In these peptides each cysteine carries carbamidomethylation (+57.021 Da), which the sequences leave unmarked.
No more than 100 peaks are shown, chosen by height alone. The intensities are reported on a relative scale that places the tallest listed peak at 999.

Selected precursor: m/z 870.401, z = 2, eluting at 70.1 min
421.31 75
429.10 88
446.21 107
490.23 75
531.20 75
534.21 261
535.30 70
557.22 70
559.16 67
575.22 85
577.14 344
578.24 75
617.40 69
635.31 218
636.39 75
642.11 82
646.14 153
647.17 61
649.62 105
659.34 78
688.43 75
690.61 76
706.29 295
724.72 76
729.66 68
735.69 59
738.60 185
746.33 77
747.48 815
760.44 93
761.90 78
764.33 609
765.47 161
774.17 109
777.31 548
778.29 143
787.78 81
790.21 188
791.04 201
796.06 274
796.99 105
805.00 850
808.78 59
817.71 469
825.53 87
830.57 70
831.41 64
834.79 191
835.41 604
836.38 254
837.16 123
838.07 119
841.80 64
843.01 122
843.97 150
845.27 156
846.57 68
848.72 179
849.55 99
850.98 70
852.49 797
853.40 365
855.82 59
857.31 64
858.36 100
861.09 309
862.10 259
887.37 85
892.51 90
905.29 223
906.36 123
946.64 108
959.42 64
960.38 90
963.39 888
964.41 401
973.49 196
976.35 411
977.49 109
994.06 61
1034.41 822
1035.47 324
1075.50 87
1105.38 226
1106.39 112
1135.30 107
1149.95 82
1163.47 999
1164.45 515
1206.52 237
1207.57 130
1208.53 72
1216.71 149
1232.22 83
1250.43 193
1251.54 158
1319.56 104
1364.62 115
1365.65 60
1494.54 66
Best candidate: KYELTEAQAESNEDL (99%)
PTMs: none
Intensity explained: 61%
Cleavages seen: 12 of 14
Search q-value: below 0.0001
Precursor neutral mass: 1738.787 Da
Fragment assignments: 490.23 y4, 534.21 b4, 535.30 b4 iso1, 559.16 y5-18, 577.14 y5, 578.24 y5 iso1, 635.31 b5, 636.39 b5 iso1, 706.29 y6, 746.33 b6-18, 747.48 b13^2, 764.33 b6, 765.47 b6 iso1, 777.31 y7, 778.29 y7 iso1, 805.00 b14^2, 835.41 b7, 836.38 b7 iso1, 861.09 precursor-18^2, 905.29 y8, 906.36 y8 iso1, 963.39 b8, 964.41 b8 iso1, 976.35 y9, 977.49 y9 iso1, 1034.41 b9, 1035.47 b9 iso1, 1105.38 y10, 1106.39 y10 iso1, 1163.47 b10, 1164.45 b10 iso1, 1206.52 y11, 1207.57 y11 iso1, 1250.43 b11, 1251.54 b11 iso1, 1319.56 y12, 1364.62 b12, 1365.65 b12 iso1

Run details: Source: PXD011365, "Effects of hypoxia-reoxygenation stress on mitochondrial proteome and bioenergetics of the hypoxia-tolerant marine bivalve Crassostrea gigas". The sample is from Magallana gigas. Conditions of this sample: material: gill mitochondria; extract: phosphoprotein-enriched mitochondrial proteins. Peptides were produced with trypsin as the protease. The technique used to fragment the peptides was CID. Expect fragment mass errors of up to 0.5 m/z.